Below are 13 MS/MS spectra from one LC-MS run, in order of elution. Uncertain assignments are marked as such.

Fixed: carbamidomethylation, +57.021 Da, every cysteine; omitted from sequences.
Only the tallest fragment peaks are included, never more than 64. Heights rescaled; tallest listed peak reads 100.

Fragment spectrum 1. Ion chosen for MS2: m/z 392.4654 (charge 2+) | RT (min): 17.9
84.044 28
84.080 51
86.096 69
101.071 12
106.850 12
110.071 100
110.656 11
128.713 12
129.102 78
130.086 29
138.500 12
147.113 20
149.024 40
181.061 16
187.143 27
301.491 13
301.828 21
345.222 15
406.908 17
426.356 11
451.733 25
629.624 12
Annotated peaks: nothing assigned
Peptide: no reliable match

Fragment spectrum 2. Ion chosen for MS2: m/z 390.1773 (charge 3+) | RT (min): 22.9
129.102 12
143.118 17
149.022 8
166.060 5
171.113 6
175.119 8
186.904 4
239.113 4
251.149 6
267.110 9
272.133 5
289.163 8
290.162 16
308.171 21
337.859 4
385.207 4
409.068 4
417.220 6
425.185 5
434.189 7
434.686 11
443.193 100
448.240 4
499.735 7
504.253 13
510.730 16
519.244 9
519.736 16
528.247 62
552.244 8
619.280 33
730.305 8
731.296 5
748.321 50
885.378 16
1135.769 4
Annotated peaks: nothing assigned
Peptide: not identified
Seems to contain ions of: LGIHEDSQNR (3+), giving 171.11: b2, 175.12: y1, 289.16: y2, 417.22: y3, 504.25: y4, 619.28: y5, 748.32: y6, 885.38: y7

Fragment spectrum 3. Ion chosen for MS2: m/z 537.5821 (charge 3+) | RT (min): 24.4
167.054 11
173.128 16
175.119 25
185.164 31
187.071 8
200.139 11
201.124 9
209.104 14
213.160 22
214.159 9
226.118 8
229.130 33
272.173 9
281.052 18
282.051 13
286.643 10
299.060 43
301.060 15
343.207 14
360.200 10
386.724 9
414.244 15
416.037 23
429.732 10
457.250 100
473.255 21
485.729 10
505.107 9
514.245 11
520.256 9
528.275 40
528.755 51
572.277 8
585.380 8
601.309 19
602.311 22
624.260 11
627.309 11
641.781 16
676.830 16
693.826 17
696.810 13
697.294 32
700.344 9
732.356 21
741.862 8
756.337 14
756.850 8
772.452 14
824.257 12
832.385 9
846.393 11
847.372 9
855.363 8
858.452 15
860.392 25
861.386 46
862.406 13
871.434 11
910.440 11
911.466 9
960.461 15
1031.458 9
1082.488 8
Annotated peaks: 175.12: y1, 272.17: y2, 343.21: y3, 414.24: y4, 871.43: y9, 1031.46: y10, 641.78: y13^2, 756.34: y15^2, 201.12: b2, 696.81: y14-H2O^2, 697.29: y14-NH3^2, 173.13: a2
Peptide: VTQGGHCGEDGVAAPR (98%)
PTMs: only the fixed ones
Calculated monoisotopic mass: 1609.7267 Da
Error: -1.4 ppm
Residues the ladder does not order: G4-H6, G8-V12

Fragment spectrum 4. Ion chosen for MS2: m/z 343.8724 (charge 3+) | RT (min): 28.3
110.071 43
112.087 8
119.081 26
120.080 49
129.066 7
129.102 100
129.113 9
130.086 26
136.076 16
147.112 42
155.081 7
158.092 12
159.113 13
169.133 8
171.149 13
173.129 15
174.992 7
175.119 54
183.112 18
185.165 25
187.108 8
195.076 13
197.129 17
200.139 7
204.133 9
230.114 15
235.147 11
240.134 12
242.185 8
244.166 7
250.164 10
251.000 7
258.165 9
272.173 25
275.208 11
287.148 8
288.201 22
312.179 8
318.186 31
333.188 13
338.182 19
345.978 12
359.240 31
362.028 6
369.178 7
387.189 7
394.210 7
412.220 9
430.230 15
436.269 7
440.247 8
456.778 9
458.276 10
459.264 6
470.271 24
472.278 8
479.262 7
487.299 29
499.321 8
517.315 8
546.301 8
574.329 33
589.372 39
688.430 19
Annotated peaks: 175.12: y1, 288.20: y2, 359.24: y3, 487.30: y4, 200.14: b2, 430.23: b4, 158.09: y1-NH3, 470.27: y4-NH3, 183.11: b2-NH3, 412.22: b4-H2O, 472.28: int. KETI, 112.09: imm(R-NH3), 129.11: imm(R)
Peptide: AKETIQALR (95%)
PTMs: none
Calculated monoisotopic mass: 1028.5978 Da
Error: -2.4 ppm
Residues the ladder does not order: A1-K2, E3-T4

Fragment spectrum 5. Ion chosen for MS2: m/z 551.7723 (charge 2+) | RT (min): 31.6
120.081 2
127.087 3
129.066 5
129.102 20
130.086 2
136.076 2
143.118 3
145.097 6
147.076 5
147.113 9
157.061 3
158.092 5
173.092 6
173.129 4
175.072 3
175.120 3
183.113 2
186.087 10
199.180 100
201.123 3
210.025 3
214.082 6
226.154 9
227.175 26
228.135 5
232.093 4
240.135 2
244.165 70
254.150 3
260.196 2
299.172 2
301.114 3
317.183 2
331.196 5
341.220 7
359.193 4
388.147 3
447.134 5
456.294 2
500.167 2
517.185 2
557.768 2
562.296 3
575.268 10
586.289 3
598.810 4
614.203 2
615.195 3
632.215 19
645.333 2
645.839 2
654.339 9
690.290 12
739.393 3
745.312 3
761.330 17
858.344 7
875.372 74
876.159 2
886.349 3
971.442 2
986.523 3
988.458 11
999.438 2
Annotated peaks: nothing assigned
Peptide: no peptide assigned

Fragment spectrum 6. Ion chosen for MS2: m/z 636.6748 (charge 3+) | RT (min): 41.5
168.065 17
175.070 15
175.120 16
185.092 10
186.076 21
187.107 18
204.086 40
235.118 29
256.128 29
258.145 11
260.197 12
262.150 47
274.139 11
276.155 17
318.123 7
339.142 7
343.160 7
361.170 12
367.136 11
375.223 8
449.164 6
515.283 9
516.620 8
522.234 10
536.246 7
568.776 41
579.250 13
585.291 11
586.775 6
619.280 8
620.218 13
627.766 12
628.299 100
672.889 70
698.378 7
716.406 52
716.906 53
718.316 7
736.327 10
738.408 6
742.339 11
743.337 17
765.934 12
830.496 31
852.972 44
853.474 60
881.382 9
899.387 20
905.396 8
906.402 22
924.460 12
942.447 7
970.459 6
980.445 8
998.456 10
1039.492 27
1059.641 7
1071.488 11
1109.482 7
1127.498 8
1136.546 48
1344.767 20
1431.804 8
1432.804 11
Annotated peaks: nothing assigned
Peptide: no confident match
Seems to contain ions of: HPDADSLYVEK (2+), giving 235.12: b2, 276.16: y2, 375.22: y3, 736.33: b7, 738.41: y6, 899.39: b8, 998.46: b9, 1039.49: y9, 1127.50: b10, 1136.55: y10

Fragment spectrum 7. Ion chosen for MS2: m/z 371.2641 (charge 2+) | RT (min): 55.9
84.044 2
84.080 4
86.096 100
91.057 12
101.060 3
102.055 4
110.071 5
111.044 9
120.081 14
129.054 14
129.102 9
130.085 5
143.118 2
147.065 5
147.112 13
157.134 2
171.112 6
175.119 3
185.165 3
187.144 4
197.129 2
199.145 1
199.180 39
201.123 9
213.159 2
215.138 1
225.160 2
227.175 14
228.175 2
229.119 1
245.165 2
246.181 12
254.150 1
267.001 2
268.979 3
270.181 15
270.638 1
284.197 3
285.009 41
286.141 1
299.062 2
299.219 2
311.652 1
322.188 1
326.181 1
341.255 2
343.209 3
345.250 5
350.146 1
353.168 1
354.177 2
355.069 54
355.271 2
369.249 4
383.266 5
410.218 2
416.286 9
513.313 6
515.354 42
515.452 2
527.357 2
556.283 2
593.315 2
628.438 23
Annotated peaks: 147.11: y1, 246.18: y2, 345.25: y3, 416.29: y4, 515.35: y5, 628.44: y6, 227.18: b2, 129.10: y1-H2O, 130.09: y1-NH3, 199.18: a2, 143.12: int. VA-CO, 171.11: int. VA, 185.17: int. LV-CO, 199.15: int. VV, 213.16: int. LV, 270.18: int. VAV, 284.20: int. LVA, 369.25: int. VAVV, 383.27: int. LVAV, 84.08: imm(K-NH3), 86.10: imm(L/I)
Peptide: ILVAVVK (95%)
PTMs: none
Calculated monoisotopic mass: 740.5160 Da
Error: -3.2 ppm
Residues the ladder does not order: none

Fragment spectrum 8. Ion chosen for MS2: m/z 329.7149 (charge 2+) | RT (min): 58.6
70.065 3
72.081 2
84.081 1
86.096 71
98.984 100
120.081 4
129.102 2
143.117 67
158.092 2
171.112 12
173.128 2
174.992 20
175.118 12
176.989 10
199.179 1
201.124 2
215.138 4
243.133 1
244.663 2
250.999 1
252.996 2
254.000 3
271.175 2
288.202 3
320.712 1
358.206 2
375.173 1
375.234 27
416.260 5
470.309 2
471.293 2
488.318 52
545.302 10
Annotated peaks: nothing assigned
Peptide: unidentified

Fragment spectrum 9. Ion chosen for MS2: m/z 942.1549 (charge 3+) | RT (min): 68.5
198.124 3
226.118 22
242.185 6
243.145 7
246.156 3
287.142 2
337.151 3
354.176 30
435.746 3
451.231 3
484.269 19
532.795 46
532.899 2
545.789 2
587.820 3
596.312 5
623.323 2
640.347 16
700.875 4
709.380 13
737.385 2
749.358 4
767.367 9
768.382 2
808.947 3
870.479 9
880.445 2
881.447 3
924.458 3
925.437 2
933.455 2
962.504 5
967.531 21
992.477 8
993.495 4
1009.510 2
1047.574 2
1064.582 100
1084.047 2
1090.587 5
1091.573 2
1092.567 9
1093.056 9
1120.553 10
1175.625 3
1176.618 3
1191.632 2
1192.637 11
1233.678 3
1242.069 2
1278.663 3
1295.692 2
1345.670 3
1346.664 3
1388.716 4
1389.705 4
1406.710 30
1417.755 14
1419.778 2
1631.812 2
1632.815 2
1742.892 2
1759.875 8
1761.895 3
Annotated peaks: nothing assigned
Peptide: unidentified

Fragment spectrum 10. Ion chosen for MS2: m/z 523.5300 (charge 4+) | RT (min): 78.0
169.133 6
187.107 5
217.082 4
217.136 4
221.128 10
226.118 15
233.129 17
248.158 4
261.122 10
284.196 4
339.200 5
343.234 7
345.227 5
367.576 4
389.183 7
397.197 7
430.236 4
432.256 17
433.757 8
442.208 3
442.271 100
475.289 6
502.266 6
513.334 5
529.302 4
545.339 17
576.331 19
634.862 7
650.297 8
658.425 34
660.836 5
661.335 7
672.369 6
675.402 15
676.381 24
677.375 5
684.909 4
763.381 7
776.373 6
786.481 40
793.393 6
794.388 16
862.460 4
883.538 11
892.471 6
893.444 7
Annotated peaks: nothing assigned
Peptide: unknown
Seems to contain ions of: YPQLLSGIR (2+), giving 261.12: b2, 345.23: y3, 389.18: b3, 432.26: y4, 502.27: b4, 545.34: y5, 658.43: y6, 786.48: y7, 883.54: y8

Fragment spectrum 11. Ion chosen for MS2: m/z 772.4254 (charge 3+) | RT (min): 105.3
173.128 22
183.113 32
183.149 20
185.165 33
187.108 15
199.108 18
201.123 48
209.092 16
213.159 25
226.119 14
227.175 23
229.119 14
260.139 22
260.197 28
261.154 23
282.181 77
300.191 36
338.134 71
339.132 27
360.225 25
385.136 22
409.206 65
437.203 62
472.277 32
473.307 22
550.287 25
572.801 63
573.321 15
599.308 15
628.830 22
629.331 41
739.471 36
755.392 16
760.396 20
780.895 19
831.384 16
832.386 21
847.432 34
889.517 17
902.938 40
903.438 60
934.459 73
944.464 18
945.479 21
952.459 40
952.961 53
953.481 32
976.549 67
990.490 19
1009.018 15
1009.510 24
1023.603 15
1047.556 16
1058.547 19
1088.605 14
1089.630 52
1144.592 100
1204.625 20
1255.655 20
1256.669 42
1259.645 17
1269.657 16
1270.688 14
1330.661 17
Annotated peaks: nothing assigned
Peptide: no reliable match

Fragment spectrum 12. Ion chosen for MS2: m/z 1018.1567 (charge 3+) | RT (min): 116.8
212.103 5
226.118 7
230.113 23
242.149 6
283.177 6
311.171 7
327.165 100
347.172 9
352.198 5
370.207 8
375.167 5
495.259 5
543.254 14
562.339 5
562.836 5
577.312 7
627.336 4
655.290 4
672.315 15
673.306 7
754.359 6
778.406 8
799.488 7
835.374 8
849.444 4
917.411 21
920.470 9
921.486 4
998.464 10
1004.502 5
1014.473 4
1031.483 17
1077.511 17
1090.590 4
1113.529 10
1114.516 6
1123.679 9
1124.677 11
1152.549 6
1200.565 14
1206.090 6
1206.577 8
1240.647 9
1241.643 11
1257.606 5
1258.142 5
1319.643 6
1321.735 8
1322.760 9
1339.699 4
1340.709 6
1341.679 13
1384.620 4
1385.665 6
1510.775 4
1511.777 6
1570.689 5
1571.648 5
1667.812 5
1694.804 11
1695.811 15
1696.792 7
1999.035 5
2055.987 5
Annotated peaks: nothing assigned
Peptide: not identified

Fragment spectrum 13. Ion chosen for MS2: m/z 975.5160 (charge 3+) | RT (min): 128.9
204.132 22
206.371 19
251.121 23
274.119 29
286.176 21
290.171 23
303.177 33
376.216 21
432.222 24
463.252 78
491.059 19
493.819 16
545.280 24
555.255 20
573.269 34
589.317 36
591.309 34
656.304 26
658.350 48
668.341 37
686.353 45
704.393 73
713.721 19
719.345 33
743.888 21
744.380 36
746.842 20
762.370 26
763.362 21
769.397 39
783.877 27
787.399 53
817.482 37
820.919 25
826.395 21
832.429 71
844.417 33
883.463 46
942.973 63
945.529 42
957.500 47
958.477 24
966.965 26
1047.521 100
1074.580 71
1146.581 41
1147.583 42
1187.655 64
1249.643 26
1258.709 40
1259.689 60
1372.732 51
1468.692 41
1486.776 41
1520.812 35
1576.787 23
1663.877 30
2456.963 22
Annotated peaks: nothing assigned
Peptide: no reliable match

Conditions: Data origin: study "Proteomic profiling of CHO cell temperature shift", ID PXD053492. The sample was obtained from Cricetulus griseus. Sample conditions: strain: CHO-K1 (monoclonal antibody producing); material: cells; medium: SFM-II; treatment: 37 °C (no shift). Digestion of the proteins employed trypsin. Acquired on Orbitrap Eclipse with HCD.